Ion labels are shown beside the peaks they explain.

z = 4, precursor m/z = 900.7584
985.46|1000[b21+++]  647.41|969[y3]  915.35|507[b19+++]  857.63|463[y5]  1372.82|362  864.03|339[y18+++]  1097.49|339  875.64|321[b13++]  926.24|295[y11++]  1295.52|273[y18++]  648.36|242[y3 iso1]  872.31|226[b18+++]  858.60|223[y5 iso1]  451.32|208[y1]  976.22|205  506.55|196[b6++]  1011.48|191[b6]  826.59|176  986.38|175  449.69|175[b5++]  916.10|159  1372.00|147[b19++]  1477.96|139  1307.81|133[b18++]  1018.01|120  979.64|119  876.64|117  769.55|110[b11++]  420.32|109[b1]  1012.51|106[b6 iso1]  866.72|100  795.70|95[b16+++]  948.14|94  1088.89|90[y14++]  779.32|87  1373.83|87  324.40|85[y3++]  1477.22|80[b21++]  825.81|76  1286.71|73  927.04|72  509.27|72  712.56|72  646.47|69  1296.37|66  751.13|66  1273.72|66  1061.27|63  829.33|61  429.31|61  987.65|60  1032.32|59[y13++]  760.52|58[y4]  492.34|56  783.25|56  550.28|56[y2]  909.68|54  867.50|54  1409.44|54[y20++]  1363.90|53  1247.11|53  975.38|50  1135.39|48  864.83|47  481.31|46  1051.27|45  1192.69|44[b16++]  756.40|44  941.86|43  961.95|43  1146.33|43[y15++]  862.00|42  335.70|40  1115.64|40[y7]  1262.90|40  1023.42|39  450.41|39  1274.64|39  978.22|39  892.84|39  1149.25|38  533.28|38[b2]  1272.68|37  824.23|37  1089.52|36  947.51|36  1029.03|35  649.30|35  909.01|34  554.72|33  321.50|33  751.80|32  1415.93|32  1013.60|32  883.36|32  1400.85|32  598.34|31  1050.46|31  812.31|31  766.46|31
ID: [+304.2071]-DIHLDLPSNNNLVSK[+304.2071]DTEEPLPVK[+304.2071]
P(correct): 0.99
Mods: a TMTpro tag on the N-terminus, a TMTpro tag on K15 and a TMTpro tag on K24; Molecular formula: C141[13C]21H266N34[15N]6O50; Precursor error: +0.5 ppm; Matched intensity: 59%; Observed mass: 3599.004 Da; Residues the ladder does not order: H3-L4, P7-N9, L12-V13, S14-D16

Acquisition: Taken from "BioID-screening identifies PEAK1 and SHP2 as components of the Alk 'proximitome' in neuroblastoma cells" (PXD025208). The material is from Homo sapiens. Recorded for this sample: strain: neuroblastoma cell line expressing inducible ALK-BirA*; material: cells; extract: streptavidin pull-down of biotinylated proteins. Proteolysis: trypsin. Spectra were acquired by CID fragmentation; the instrument was Orbitrap Fusion Lumos. Expect fragment mass errors of up to 0.5 m/z.